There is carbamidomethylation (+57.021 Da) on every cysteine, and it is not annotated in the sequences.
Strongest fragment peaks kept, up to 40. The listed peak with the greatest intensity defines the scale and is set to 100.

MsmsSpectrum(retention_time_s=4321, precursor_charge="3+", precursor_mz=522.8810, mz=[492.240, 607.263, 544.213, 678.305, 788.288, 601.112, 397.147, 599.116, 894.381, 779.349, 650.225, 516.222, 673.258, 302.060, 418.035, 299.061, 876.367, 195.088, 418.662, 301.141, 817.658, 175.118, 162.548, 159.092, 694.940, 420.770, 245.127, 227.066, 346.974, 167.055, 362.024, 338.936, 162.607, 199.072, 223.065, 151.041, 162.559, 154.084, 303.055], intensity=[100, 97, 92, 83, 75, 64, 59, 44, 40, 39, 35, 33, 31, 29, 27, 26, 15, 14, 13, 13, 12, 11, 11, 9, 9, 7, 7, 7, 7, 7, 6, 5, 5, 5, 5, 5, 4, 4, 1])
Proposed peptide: HGSDFEDTADWMR
Confidence: 99%
Chemical formula: C66H91N19O24S
Mass error: +0.4 ppm
Intensity explained: 66%
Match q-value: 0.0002
Neutral mass: 1565.621 Da
Peak identities: 175.118 is y1 | 492.240 is y3 | 607.263 is y4 | 678.305 is y5 | 779.349 is y6 | 894.381 is y7 | 195.088 is b2 | 397.147 is b4 | 544.213 is b5 | 673.258 is b6 | 788.288 is b7 | 876.367 is y7-H2O | 516.222 is a5 | 159.092 is imm W

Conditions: Sample origin: Carassius carassius. The peptides result from digestion with trypsin. MS/MS acquired on Q Exactive.